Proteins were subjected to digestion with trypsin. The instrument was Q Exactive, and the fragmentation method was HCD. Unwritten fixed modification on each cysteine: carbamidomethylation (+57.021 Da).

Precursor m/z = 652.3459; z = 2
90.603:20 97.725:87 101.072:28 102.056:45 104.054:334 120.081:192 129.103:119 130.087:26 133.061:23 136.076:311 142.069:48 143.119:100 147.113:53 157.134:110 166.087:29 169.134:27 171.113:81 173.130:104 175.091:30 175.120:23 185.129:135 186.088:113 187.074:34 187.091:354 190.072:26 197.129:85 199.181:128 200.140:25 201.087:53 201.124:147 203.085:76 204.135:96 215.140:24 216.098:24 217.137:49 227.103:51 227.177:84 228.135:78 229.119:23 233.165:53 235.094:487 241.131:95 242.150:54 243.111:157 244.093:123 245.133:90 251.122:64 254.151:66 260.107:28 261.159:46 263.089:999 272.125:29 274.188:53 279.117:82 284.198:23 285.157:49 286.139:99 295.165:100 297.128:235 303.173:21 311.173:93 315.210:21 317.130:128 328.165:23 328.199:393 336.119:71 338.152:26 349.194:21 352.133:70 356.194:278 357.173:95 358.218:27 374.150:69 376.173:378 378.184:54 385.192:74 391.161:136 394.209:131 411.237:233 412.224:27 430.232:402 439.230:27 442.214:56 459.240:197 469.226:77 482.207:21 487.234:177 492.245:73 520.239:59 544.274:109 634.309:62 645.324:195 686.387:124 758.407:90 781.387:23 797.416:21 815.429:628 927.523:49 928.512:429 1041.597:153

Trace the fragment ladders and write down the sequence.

Converting the precursor at m/z 652.3459 (2+) to neutral mass gives 1302.677 Da.

y ladder (C-terminus first), start = water + proton (19.018):
y1 147.113: +128.095 = K
y2 204.135: +57.022 = G
y4 430.232: +226.097 = possibly E + P
y5 544.274: +114.042 = N
y6 645.324: +101.050 = T
y7 758.407: +113.083 = L/I
y8 815.429: +57.022 = G
y9 928.512: +113.083 = L/I
y10 1041.597: +113.085 = L/I
Step from the final y ion to the whole peptide (MH+): 262.09 = possibly D + F, or M + M

From the N-terminus, the b series, with one proton (1.007) as its origin:
b2 263.089: +262.082 = possibly D + F, or D + M(+15.99), or M + M
b3 376.173: +113.084 = L/I

These singly charged ions give only part of the sequence: <gap 262.082>LLGLTN<gap 226.097>GK. L = Leu or Ile.

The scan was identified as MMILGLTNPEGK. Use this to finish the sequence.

The gap of 262.082 is MM, calculated 262.081.
The gap of 226.097 is PE, calculated 226.095.
Whole peptide: calculated 1302.668 Da, measured 1302.677.

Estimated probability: 99%
Assignments: {"b2": 263.089, "y8": 815.429, "a2": 235.094, "y9": 928.512, "y4": 430.232, "b3": 376.173, "immonium M": 104.054, "y6": 645.324, "y10": 1041.597, "y1-H2O": 129.103, "y5": 544.274, "y2": 204.135, "y7": 758.407, "y1": 147.113, "immonium E": 102.056, "int. MIL": 358.218, "y4-H2O": 412.224, "y1-NH3": 130.087, "int. ILG": 284.198, "y8-H2O": 797.416}